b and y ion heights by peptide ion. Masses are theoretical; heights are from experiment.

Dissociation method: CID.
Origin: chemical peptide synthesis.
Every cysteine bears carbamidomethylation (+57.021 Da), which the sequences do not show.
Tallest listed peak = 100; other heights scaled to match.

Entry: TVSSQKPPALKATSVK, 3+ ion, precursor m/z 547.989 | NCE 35
167.110 1 y3++
201.123 4 b2+
246.181 1 y2+
253.153 1 y5++
288.155 1 b3+
316.174 1 b6++
317.200 1 y6++
333.213 1 y3+
364.701 1 b7++
373.742 1 y7++
375.187 1 b4+
409.261 1 y8++
413.227 1 b8++
434.261 2 y4+
448.745 1 b9++
457.787 1 y9++
503.246 2 b5+
505.287 5 b10++
505.298 5 y5+
506.314 9 y10++
569.335 1 b11++
570.361 3 y11++
604.854 1 b12++
631.341 1 b6+
633.393 2 y6+
634.390 3 y12++
655.377 1 b13++
677.906 8 y13++
698.893 2 b14++
721.422 100 y14++
728.394 1 b7+
746.477 1 y7+
748.428 3 b15++
770.956 2 y15++
817.514 1 y8+
825.446 1 b8+
896.484 1 b9+
914.567 1 y9+
1009.568 1 b10+
1011.620 6 y10+
1137.663 1 b11+
1139.715 1 y11+
1208.700 1 b12+

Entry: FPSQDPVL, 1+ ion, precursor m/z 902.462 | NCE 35
328.223 6 y3+
332.160 2 b3+
443.250 6 y4+
460.219 5 b4+
571.309 2 y5+
575.246 100 b5+
658.341 2 y6+
672.299 1 b6+
755.393 8 y7+
771.367 40 b7+

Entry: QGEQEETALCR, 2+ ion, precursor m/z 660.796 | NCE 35
186.087 1 b2+
315.130 15 b3+
335.150 74 y2+
375.184 2 y6++
439.705 3 y7++
443.188 5 b4+
448.234 73 y3+
503.735 4 y8++
519.271 82 y4+
568.256 7 y9++
572.231 12 b5+
620.318 100 y5+
701.274 12 b6+
749.361 89 y6+
802.321 8 b7+
873.358 6 b8+
878.404 60 y7+
986.443 5 b9+
1006.462 13 y8+
1135.505 7 y9+
1146.473 1 b10+
1192.526 3 y10+

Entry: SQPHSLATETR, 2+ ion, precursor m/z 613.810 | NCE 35
175.119 1 y1+
216.098 4 b2+
269.124 1 b5++
276.167 5 y2+
289.151 1 y5++
313.151 1 b3+
361.185 1 b7++
389.209 1 y7++
405.209 1 y3+
411.709 1 b8++
450.210 3 b4+
457.738 3 y8++
476.230 1 b9++
506.257 100 y4+
506.265 100 y9++
537.242 2 b5+
570.294 2 y10++
577.294 6 y5+
650.326 2 b6+
690.378 5 y6+
721.363 1 b7+
777.410 13 y7+
822.410 1 b8+
914.469 3 y8+
951.453 5 b9+
1011.522 24 y9+
1052.501 1 b10+

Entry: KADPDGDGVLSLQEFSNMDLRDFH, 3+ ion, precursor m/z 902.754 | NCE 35
303.145 5 y2+
315.166 11 b3+
344.182 2 y5++
350.151 1 b7++
412.219 1 b4+
418.172 3 y3+
428.196 1 b9++
467.216 1 y7++
524.237 3 y8++
527.246 6 b5+
528.254 3 b11++
567.753 3 y9++
574.273 6 y4+
584.267 2 b6+
641.288 6 y10++
687.357 15 y5+
699.294 11 b7+
705.809 3 y11++
713.346 5 b14++
756.316 6 b8+
769.838 7 y12++
786.881 6 b15++
802.384 12 y6+
826.380 6 y13++
830.397 8 b16++
855.384 9 b9+
869.896 9 y14++
887.418 10 b17++
926.438 7 y15++
933.425 5 y7+
952.938 3 b18++
968.468 9 b10+
975.973 2 y16++
1004.483 21 y17++
1010.452 5 b19++
1047.468 8 y8+
1055.500 7 b11+
1061.997 3 y18++
1090.507 20 y19++
1134.500 15 y9+
1145.044 5 b21++
1148.021 4 y20++
1168.584 7 b12+
1196.547 100 y21++
1202.558 42 b22++
1254.061 6 y22++
1276.092 42 b23++
1281.568 9 y10+
1289.579 14 y23++
1296.643 3 b13+
1410.611 4 y11+
1425.686 4 b14+
1538.669 3 y12+
1572.754 1 b15+
1651.753 1 y13+
1659.786 1 b16+
1738.785 1 y14+
1773.829 1 b17+
1851.869 1 y15+
1904.870 1 b18+
1950.938 1 y16+

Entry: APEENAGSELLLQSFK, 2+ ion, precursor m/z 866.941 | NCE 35
294.181 4 y2+
298.140 3 b3+
381.213 20 y3+
427.182 6 b4+
489.287 1 y8++
509.272 19 y4+
541.225 13 b5+
561.314 1 y10++
612.262 16 b6+
622.356 38 y5+
669.284 4 b7+
718.375 1 y13++
735.440 32 y6+
756.316 2 b8+
782.896 3 y14++
831.423 43 y15++
848.524 31 y7+
885.358 5 b9+
977.567 23 y8+
998.443 8 b10+
1064.599 22 y9+
1111.527 14 b11+
1121.620 100 y10+
1192.657 37 y11+
1224.611 15 b12+
1306.700 34 y12+
1352.669 13 b13+
1435.743 16 y13+
1439.701 2 b14+
1564.785 9 y14+
1586.770 4 b15+
1661.838 1 y15+

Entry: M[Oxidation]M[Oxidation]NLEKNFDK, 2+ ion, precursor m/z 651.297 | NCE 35
262.140 33 y2+
295.078 26 b2+
326.177 1 y5++
390.175 4 b6++
409.121 52 b3+
409.208 52 y3+
447.196 3 b7++
447.240 3 y7++
504.261 18 y8++
522.205 45 b4+
523.251 100 y4+
578.244 38 b9++
779.343 11 b6+
780.389 73 y6+
893.386 49 b7+
893.473 49 y7+
1007.516 74 y8+
1040.454 25 b8+
1154.551 4 y9+
1155.481 71 b9+

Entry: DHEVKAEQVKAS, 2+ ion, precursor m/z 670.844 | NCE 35
253.093 18 b2+
305.182 10 y3+
340.672 1 b6++
382.136 26 b3+
404.250 4 y4+
405.193 1 b7++
469.222 2 b8++
480.280 1 y9++
481.204 18 b4+
518.757 16 b9++
532.309 4 y5+
544.801 2 y10++
582.804 54 b10++
609.299 31 b5+
613.330 98 y11++
618.323 100 b11++
680.336 2 b6+
732.389 11 y7+
809.379 9 b7+
860.484 13 y8+
937.437 7 b8+
959.552 13 y9+
1036.506 29 b9+
1088.595 10 y10+
1164.601 1 b10+

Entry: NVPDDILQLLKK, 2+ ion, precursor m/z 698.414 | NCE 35
214.119 1 b2+
275.208 1 y2+
311.171 1 b3+
388.292 1 y3+
426.198 1 b4+
428.305 1 y7++
485.818 1 y8++
501.376 1 y4+
541.225 1 b5+
543.332 1 y9++
591.858 100 y10++
625.361 1 b11++
629.434 1 y5+
641.392 2 y11++
654.309 1 b6+
742.519 2 y6+
767.393 1 b7+
855.603 2 y7+
895.452 1 b8+
970.630 1 y8+
1008.536 1 b9+
1085.656 1 y9+
1121.620 1 b10+
1182.709 22 y10+
1249.715 1 b11+

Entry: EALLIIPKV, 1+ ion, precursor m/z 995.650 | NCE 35
314.171 13 b3+
343.234 27 y3+
427.255 37 b4+
456.318 20 y4+
540.339 100 b5+
569.402 5 y5+
653.423 49 b6+
682.486 4 y6+
750.476 3 b7+
795.570 3 y7+
866.607 3 y8+
878.571 5 b8+

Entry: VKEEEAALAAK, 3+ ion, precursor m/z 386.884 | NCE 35
114.589 1 b2++
145.097 1 y3++
147.113 6 y1+
201.639 16 y4++
218.150 10 y2+
228.171 7 b2+
237.158 20 y5++
243.632 2 b4++
272.676 20 y6++
289.187 74 y3+
308.153 31 b5++
337.198 2 y7++
343.671 50 b6++
357.213 5 b3+
379.190 31 b7++
402.271 100 y4+
435.732 15 b8++
466.240 16 y9++
471.251 5 b9++
473.308 71 y5+
486.256 5 b4+
506.769 2 b10++
530.288 30 y10++
544.345 38 y6+
615.298 15 b5+
673.388 2 y7+
686.336 27 b6+
757.373 23 b7+
870.457 1 b8+
941.494 1 b9+

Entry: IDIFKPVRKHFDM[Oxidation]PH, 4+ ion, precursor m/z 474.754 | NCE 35
156.077 3 y1+
229.118 12 b2+
253.130 2 y2+
309.186 1 b5++
323.868 1 b8+++
331.634 4 y5++
342.202 3 b3+
361.843 1 y8+++
366.566 1 b9+++
394.866 1 y9+++
400.163 9 y6++
400.165 9 y3+
407.247 1 b7++
412.252 1 b10+++
427.217 9 y10+++
461.275 2 b11+++
464.211 3 y7++
469.915 1 y11+++
485.298 1 b8++
489.271 1 b4+
499.617 8 b12+++
515.192 3 y4+
542.261 2 y8++
548.629 1 b13+++
549.345 5 b9++
556.633 66 y13+++
580.980 2 b14+++
591.795 1 y9++
594.975 100 y14+++
617.366 1 b5+
617.875 3 b10++
640.322 41 y10++
662.260 2 y5+
691.409 1 b11++
704.369 7 y11++
714.419 1 b6+
748.922 1 b12++
777.904 5 y12++
799.319 1 y6+
813.487 1 b7+
822.440 1 b13++
927.414 1 y7+
1097.683 1 b9+